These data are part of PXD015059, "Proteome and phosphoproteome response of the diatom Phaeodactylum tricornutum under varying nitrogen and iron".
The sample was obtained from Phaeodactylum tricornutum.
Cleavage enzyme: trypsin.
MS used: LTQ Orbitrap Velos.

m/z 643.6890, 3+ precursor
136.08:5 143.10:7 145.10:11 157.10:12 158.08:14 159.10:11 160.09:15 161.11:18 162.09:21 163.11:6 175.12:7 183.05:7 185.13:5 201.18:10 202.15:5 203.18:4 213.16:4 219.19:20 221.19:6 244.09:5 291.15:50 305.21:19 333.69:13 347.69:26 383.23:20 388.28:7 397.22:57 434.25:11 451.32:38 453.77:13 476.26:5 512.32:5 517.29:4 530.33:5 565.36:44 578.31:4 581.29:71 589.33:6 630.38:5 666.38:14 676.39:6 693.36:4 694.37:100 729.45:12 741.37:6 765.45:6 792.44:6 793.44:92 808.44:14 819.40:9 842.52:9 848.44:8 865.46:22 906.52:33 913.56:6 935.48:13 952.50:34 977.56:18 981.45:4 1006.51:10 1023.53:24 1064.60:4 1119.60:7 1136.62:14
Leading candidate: [iTRAQ8plex]-EM[Oxidation]IVLASGNENK[iTRAQ8plex] [very strong, 99%]
Modifications: an iTRAQ 8-plex tag on the N-terminus, oxidation on M2 and an iTRAQ 8-plex tag on K12
Formula: C68[13C]14H141N21[15N]2O27S
Calculated monoisotopic mass: 1928.0498 Da
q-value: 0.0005
Protein match: Uncharacterized protein (PTTT1_LOCUS30580, A0A8J9X5B4)
Protein positions: 33-44
Neutral mass: 1928.045 Da
Order not fixed by the main ion series: N9-E10
Matched peaks:
136.08 5 ?
143.10 7 ?
145.10 11 ?
157.10 12 ?
158.08 14 ?
159.10 11 ?
160.09 15 ?
161.11 18 ?
162.09 21 ?
163.11 6 ?
175.12 7 ?
183.05 7 ?
185.13 5 internal LA
201.18 10 ?
202.15 5 ?
203.18 4 ?
213.16 4 internal IV
219.19 20 ?
221.19 6 ?
244.09 5 internal NE
291.15 50 ?
305.21 19 cleaved tag
333.69 13 ?
347.69 26 ?
383.23 20 ?
388.28 7 ?
397.22 57 ?
434.25 11 b(1)
451.32 38 y(1)
453.77 13 ?
476.26 5 ?
512.32 5 ?
517.29 4 b(2)-CH4SO
530.33 5 ?
565.36 44 y(2)
578.31 4 ?
581.29 71 b(2)
589.33 6 ?
630.38 5 b(3)-CH4SO
666.38 14 a(3)
676.39 6 y(3)-H2O
693.36 4 ?
694.37 100 b(3)
729.45 12 b(4)-CH4SO
741.37 6 ?
765.45 6 ?
792.44 6 ?
793.44 92 b(4)
808.44 14 y(4)
819.40 9 ?
842.52 9 b(5)-CH4SO
848.44 8 y(5)-NH3
865.46 22 y(5)
906.52 33 b(5)
913.56 6 b(6)-CH4SO
935.48 13 y(6)-NH3
952.50 34 y(6)
977.56 18 b(6)
981.45 4 ?
1006.51 10 y(7)-NH3
1023.53 24 y(7)
1064.60 4 b(7)
1119.60 7 y(8)-NH3
1136.62 14 y(8)